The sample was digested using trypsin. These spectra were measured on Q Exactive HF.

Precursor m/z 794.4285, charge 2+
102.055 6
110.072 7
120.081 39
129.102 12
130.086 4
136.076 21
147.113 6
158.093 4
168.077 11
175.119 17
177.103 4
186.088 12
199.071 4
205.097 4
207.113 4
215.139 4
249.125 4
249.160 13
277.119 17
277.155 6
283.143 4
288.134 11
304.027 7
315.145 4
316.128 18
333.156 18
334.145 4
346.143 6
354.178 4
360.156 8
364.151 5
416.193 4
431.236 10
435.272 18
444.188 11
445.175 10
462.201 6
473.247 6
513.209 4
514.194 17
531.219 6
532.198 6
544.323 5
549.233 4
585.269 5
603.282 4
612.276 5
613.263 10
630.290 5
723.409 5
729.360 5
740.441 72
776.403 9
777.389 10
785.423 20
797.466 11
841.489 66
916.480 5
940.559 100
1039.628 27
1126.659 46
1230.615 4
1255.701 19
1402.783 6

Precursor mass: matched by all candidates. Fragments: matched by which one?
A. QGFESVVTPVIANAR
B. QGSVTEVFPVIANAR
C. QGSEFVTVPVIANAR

Select A (QGFESVVTPVIANAR). Matched ions (b and y): 14 for A, 6 for B and 9 for C.

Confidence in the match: high, 99%
Marked peaks:
m/z 102.055: imm E
m/z 120.081: imm F
m/z 158.093: a2
m/z 168.077: b2-H2O
m/z 175.119: y1
m/z 177.103: int(GF-CO)
m/z 186.088: b2
m/z 205.097: int(GF)
m/z 249.125: int(FE-CO)
m/z 277.119: int(FE)
m/z 315.145: b3-H2O
m/z 316.128: b3-NH3
m/z 333.156: b3
m/z 346.143: int(FES-H2O)
m/z 364.151: int(FES)
m/z 431.236: y4
m/z 444.188: b4-H2O
m/z 445.175: b4-NH3
m/z 462.201: b4
m/z 531.219: b5-H2O
m/z 544.323: y5
m/z 549.233: b5
m/z 630.290: b6-H2O
m/z 723.409: y7-NH3
m/z 729.360: b7-H2O
m/z 740.441: y7
m/z 785.423: parent-H2O++
m/z 841.489: y8
m/z 940.559: y9
m/z 1039.628: y10
m/z 1126.659: y11
m/z 1255.701: y12
m/z 1402.783: y13